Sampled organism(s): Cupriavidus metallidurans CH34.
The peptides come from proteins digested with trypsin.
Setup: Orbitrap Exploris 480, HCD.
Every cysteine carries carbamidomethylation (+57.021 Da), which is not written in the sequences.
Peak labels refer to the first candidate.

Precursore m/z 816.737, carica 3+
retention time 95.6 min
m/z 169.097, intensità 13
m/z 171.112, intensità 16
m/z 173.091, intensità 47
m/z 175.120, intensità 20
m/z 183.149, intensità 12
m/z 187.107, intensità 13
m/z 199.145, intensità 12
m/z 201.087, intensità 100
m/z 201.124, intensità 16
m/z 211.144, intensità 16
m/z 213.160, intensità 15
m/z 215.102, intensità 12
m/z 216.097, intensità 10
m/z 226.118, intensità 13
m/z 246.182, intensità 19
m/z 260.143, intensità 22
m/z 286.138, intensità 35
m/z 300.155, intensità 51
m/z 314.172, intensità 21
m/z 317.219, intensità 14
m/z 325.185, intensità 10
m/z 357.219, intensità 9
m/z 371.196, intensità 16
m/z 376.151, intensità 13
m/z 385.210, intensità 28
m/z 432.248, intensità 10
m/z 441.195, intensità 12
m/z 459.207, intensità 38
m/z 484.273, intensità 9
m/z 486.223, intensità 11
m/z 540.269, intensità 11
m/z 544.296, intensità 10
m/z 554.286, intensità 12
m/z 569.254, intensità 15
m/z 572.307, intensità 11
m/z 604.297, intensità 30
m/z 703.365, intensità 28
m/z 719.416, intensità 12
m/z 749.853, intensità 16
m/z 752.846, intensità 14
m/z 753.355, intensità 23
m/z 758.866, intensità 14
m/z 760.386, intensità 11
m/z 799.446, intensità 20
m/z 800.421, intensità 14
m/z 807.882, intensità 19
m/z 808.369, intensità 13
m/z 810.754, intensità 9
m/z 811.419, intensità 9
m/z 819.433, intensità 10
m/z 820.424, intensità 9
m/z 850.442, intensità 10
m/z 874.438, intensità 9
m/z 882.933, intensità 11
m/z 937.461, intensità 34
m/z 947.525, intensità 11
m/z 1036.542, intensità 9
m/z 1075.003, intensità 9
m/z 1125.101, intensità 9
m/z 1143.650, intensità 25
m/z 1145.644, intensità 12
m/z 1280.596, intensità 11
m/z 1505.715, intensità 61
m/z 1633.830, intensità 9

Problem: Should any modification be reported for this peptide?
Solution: Yes, it has deamidation on N12.

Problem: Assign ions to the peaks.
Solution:
internal VS-H2O 169.097
internal VA 171.112
a2 173.091
internal VS 187.107
internal VV 199.145
b2 201.087
internal DV 215.102
internal PQ 226.118
y2 246.182
internal MK 260.143
b3 300.155
internal DVV 314.172
y3 317.219
b4 371.196
internal VADV 385.210
y4 432.248
b5 486.223
y6 604.297
y7 703.365
y14++ 753.355
y8 850.442
y16++ 882.933
y9 937.461
y10 1036.542
y12 1280.596
y14 1505.715
y15 1633.830

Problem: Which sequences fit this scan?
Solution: AEVADVVMKPQN[Deamidated]EVSFVGDDAVK
Reliability: 0.95

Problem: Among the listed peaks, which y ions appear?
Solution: y2, y3, y4, y6, y7, y8, y9, y10, y12, y14, y15 and y16.

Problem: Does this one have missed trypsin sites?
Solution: Zero.

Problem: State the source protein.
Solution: Probable transcriptional regulatory protein Rmet_0785 (Rmet_0785, Q1LQA5), residues 194 to 216.